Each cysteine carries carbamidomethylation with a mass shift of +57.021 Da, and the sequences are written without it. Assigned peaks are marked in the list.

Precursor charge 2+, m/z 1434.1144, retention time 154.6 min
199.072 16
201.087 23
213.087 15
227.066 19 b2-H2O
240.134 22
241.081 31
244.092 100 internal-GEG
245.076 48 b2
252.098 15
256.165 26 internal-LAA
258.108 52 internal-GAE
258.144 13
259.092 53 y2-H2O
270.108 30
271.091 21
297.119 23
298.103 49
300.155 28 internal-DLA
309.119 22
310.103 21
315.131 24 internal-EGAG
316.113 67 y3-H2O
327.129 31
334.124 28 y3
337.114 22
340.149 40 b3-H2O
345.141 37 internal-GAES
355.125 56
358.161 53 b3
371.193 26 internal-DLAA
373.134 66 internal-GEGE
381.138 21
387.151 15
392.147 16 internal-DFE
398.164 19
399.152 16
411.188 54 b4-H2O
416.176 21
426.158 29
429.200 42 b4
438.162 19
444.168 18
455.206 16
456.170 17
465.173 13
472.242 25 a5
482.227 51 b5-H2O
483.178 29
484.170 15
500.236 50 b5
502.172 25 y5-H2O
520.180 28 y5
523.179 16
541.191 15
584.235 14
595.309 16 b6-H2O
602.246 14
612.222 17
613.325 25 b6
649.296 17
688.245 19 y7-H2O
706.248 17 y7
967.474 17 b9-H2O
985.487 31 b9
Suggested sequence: EDLAALEKDFEEVGAESAEGAGEGEGEE
Confidence: 0.90
Mods: none | Chemical formula: C118H179N29O54 | Monoisotopic mass: 2866.2152 Da | Error: -0.3 ppm | Bond coverage: 9 of 27 | Order not fixed by the main ion series: E1-D2, E7-D9, F10-A21, G22-E23, G24-E25, G26-E28

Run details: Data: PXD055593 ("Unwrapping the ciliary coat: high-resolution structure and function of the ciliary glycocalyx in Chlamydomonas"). Biological source: Chlamydomonas reinhardtii. Recorded for this sample: strain: M32; genotype: wild type; material: isolated cilia. The digestion used trypsin. Instrument and fragmentation method: Q Exactive HF, HCD.